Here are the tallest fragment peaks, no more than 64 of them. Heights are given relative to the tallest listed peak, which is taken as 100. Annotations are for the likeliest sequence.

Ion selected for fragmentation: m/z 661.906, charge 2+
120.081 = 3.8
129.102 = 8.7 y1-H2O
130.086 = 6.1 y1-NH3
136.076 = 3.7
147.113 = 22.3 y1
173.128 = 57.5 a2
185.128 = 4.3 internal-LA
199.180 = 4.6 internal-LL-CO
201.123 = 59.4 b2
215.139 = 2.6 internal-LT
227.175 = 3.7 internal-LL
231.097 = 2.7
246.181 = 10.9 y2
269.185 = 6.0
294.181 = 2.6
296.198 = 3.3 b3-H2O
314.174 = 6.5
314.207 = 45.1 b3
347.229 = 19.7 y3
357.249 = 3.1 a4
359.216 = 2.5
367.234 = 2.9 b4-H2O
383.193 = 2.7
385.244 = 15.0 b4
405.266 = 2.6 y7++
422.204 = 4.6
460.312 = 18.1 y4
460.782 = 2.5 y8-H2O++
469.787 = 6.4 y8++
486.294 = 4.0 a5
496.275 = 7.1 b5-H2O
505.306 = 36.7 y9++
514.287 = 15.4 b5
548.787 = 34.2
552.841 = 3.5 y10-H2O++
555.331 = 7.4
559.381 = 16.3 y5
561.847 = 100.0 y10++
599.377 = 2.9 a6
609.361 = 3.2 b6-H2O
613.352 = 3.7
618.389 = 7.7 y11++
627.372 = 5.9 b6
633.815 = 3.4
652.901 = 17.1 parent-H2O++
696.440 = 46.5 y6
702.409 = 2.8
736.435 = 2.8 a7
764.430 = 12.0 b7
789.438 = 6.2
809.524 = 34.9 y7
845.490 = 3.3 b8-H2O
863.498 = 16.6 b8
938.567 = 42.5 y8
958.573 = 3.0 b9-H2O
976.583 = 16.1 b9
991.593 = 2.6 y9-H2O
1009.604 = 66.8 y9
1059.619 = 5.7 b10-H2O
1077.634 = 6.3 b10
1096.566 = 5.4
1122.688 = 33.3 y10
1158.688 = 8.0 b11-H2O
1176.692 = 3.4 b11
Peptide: SLLAELHVLTVK (confidence 99%)
Mods: none
Elemental formula: C61H107N15O17
Observed mass: 1321.797 Da
Order taken from the database: none

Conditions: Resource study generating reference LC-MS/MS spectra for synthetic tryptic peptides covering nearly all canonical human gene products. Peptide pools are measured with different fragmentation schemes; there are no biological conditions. The sample: run type: standard. MS2 fragmentation method: HCD. Origin: chemical peptide synthesis.